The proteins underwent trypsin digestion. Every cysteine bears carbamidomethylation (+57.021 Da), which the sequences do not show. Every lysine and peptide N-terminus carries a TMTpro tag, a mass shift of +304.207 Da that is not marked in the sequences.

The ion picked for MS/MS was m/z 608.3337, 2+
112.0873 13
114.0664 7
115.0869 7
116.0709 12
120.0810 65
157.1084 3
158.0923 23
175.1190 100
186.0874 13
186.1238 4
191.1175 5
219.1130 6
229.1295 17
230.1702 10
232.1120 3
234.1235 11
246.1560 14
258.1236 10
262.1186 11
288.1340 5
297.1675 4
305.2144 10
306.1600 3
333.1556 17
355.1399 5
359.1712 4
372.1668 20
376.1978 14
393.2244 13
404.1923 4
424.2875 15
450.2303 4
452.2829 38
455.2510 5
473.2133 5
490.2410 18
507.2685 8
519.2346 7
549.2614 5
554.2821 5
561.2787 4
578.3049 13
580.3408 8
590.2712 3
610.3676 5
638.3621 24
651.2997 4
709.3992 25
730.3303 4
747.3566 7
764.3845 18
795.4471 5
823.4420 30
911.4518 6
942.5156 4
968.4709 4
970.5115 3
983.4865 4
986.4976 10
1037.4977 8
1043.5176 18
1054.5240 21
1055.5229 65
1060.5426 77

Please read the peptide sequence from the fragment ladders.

With a charge of 2+, the precursor at m/z 608.3337 amounts to 1214.653 Da as a neutral molecule.

The y series is read from the C-terminus and starts from water plus a proton (19.018):
y1 175.1190: +156.1012 = R
y2 246.1560: +71.0370 = A
y3 393.2244: +147.0684 = F
y4 507.2685: +114.0441 = N
y5 578.3049: +71.0364 = A
y6 764.3845: +186.0796 = W
MH+ exceeds the last y ion by 451.28, corresponding to F with the terminal +304.21

b series | from N-terminus | start H+ (1.007):
b1 452.2829: +451.2756 = F with the terminal +304.21
b2 638.3621: +186.0792 = W
b3 709.3992: +71.0371 = A
b4 823.4420: +114.0428 = N
b5 970.5115: +147.0695 = F
Remainder from the last b ion to MH+ minus water: 227.14 = a gap that may be A + R, or L/I + N, or Q + V (this step gives no order)

Matched to FWANFAR, 1214.652 Da calc.

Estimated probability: 99%
Ion assignments: 175.1190 y1, 246.1560 y2, 393.2244 y3, 507.2685 y4, 578.3049 y5, 764.3845 y6, 452.2829 b1, 638.3621 b2, 709.3992 b3, 823.4420 b4, 970.5115 b5, 157.1084 y1-H2O, 158.0923 y1-NH3, 229.1295 y2-NH3, 376.1978 y3-NH3, 490.2410 y4-NH3, 561.2787 y5-NH3, 747.3566 y6-NH3, 424.2875 a1, 610.3676 a2, 795.4471 a4, 942.5156 a5, 186.0874 internal AN, 191.1175 internal FA-CO, 219.1130 internal FA, 234.1235 internal NF-CO, 258.1236 internal WA, 262.1186 internal NF, 333.1556 internal ANF, 372.1668 internal WAN, 404.1923 internal ANFA, 519.2346 internal WANF, 112.0873 imm. R-NH3, 120.0810 imm. F, 305.2144 cleaved tag